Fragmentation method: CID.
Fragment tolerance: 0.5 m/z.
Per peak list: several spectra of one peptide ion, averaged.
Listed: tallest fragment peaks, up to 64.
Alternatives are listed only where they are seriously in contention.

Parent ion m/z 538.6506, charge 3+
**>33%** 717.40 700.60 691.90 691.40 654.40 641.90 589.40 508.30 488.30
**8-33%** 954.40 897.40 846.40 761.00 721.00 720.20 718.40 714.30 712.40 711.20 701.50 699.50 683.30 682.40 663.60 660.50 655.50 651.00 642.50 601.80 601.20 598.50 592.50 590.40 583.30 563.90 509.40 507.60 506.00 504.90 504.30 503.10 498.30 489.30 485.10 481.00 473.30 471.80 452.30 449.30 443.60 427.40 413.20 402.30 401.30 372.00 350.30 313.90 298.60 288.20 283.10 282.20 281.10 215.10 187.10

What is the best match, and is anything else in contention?
TLVVLGAGWGATSILR
Posterior probability: 99%
Next best: none found

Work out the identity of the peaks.
a2 (187.10), b2 (215.10), y2 (288.20), y3 (401.30), y3 13C (402.30), b4 (413.20), b9^2 (449.30), y8^2 (452.30), y9^2 (481.00), y4 (488.30), y4 13C (489.30), a5 (498.30), b5-H2O (508.30), b5-H2O 13C (509.40), b12^2 (563.90), b6 (583.30), y5 (589.40), y5 13C (590.40), b13-H2O^2 (598.50), y12^2 (601.80), y13-H2O^2 (641.90), y13^2 (651.00), b7 (654.40), b7 13C (655.50), y6 (660.50), y14-H2O^2 (691.40), y14^2 (700.60), y7 (717.40), y7 13C (718.40)

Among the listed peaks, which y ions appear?
y2, y3, y4, y5, y6, y7, y8, y9, y12, y13 and y14.

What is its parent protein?
Probable NADH-ubiquinone oxidoreductase C3A11.07, mitochondrial (SPAC3A11.07, O14121), residues 93 to 108.

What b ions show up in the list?
b2, b4, b6, b7, b9 and b12.